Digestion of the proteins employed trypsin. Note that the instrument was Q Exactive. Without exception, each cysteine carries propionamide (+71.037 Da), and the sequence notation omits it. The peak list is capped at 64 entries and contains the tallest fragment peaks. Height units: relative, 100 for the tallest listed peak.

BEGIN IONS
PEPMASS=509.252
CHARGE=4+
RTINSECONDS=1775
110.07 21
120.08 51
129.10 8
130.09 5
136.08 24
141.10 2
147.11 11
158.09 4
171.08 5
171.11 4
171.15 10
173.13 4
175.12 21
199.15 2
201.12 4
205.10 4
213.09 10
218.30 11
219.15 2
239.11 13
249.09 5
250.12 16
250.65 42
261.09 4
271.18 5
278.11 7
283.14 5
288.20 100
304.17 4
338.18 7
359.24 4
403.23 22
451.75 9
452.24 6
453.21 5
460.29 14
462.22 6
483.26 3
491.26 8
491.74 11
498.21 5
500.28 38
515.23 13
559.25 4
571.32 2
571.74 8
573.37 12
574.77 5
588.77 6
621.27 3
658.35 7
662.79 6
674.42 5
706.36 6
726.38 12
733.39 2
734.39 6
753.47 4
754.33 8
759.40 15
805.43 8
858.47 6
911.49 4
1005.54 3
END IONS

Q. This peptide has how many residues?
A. Number of residues: 17.

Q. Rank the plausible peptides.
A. {"NYNYHVTHFVTSAPDIR": "99%"}

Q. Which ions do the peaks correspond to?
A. 288.20 = y_2+ | 120.08 = imm F | 250.65 = y_4++ | 500.28 = y_4+ | 136.08 = imm Y | 403.23 = y_3+ | 110.07 = imm H | 175.12 = y_1+ | 250.12 = a_2+ | 759.40 = y_7+ | 239.11 = int TH | 515.23 = b_8++ | 213.09 = int PD | 278.11 = b_2+ | 658.35 = y_6+ | 338.18 = int HVT | 858.47 = y_8+ | 588.77 = b_9++ | 271.18 = y_2-NH3+ | 158.09 = y_1-NH3+ | 201.12 = int VT | 173.13 = int VT-CO | 261.09 = b_2-NH3+ | 483.26 = y_4-NH3+ | 1005.54 = y_9+ | 571.32 = y_5+

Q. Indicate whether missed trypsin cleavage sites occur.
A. None were missed.